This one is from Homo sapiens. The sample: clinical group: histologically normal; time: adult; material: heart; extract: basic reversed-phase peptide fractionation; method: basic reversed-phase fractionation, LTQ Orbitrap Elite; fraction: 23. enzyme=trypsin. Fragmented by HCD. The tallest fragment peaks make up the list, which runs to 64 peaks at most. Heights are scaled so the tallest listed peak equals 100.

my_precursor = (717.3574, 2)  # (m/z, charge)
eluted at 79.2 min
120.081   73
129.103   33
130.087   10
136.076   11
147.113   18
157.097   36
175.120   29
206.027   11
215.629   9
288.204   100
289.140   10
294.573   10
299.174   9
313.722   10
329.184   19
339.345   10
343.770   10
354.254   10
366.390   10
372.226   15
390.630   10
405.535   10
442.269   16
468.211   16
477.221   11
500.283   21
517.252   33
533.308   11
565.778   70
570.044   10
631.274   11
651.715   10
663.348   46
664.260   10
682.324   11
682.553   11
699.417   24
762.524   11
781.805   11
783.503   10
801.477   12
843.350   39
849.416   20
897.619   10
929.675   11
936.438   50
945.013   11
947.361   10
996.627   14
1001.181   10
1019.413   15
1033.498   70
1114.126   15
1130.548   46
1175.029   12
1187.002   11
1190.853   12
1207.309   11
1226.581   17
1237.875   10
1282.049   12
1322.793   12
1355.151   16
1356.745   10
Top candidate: [Carbamyl]-LFPPSADYPDLR
Reliability: secure
Mods: carbamylation on the N-terminus; Calculated monoisotopic mass: 1432.6987 Da; Explained intensity: 53%; Backbone bonds with an ion: 9 of 11; Species: Homo sapiens; Precursor neutral mass: 1432.700 Da
Fragment assignments:
Imm-F 120.081
a1 129.103
Imm-Y 136.076
b1 157.097
y1 175.120
y2 288.204
internal-PPSAD 468.211
y4 500.283
y9++ 517.252
y10++ 565.778
internal-PPSADY 631.274
y5 663.348
y7 849.416
y8 936.438
y9 1033.498
y10 1130.548